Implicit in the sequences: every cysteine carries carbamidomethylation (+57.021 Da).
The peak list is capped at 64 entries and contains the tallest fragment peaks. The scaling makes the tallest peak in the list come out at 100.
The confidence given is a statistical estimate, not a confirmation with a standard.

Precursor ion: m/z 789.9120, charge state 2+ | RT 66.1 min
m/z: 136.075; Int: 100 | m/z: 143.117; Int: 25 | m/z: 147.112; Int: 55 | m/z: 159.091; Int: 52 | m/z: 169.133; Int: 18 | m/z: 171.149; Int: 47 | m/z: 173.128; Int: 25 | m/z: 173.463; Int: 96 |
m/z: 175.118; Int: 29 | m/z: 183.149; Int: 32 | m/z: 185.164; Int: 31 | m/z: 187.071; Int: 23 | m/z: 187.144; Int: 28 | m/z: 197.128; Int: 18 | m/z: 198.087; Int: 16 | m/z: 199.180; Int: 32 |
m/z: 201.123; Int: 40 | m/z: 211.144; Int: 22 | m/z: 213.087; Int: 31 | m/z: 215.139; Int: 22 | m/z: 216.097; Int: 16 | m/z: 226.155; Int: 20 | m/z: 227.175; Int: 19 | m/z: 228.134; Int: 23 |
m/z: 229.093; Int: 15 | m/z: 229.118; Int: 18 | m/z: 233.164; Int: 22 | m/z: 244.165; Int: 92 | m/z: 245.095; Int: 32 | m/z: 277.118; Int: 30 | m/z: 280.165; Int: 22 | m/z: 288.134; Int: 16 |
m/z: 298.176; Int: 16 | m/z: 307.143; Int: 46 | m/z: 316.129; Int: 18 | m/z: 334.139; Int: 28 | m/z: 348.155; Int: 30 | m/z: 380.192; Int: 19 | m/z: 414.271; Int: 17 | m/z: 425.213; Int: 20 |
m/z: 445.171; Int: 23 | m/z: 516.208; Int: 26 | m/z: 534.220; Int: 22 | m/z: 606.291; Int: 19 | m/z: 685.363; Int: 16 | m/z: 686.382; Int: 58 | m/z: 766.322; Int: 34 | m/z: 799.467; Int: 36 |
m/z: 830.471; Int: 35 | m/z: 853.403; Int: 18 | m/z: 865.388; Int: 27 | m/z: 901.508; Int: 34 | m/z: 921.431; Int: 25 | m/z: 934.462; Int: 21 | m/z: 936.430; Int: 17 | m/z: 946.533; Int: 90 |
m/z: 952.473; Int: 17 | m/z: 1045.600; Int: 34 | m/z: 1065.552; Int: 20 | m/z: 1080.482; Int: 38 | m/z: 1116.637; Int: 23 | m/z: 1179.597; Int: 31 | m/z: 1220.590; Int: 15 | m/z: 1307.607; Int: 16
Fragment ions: y1 +K (147.112), y2 +P (244.165), y4 +GL (414.271), y8 (686.382), y9 +I (799.467), y10 +F (946.533), y11 +V (1045.600), y12 +A (1116.637), b2 +EG (187.071), b3 +F (334.139), b5 +EA (534.220), y2-H2O (226.155), b3-H2O (316.129), b4-H2O (445.171), b5-H2O (516.208), internal-SGA-H2O (198.087), internal-SGA (216.097), internal-FEA (348.155)
Match: EGFEAVFIGSGAGLPK, probability 0.99
PTMs: none; Calculated monoisotopic mass: 1577.8090 Da; Error: +0.3 ppm; Bond coverage: 10 of 15; Observed mass: 1577.809 Da; Termini: one end was not made by the enzyme

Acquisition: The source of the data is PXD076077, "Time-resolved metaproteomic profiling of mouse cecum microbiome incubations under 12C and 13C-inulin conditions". Proteolysis: trypsin. Peptides were fragmented with HCD and the spectra were recorded on Orbitrap Fusion.